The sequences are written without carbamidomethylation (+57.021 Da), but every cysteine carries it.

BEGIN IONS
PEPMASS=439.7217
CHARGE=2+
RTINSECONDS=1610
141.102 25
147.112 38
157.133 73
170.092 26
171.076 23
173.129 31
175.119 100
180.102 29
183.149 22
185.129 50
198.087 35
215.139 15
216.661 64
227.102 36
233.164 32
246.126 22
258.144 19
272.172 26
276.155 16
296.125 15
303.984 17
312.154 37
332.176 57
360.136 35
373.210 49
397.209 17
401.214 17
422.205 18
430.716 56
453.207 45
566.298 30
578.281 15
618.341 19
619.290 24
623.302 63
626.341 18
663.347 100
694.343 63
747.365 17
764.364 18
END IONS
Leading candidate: QSPLYDR
Posterior probability: 0.95
Modifications: none
Calculated mass: 877.4294 Da
Error: -0.6 ppm
Share of listed intensity explained: 31%
Bond coverage: 4 of 6
Taxon: Bos taurus
Neutral mass: 877.429 Da
Order not fixed by the main ion series: Q1-S2, Y5-D6
Matched peaks: 175.12 (y1); 453.21 (y3); 566.30 (y4); 663.35 (y5); 332.18 (y5^2); 198.09 (b2-18); 296.13 (b3-17); 430.72 (p-18^2)

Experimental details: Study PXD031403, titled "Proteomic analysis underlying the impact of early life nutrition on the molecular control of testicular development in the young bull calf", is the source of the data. This sample is of Bos taurus origin. Sample conditions: material: testes parenchyma. Proteolytic enzyme: trypsin. How were the spectra acquired? On Q Exactive, using HCD.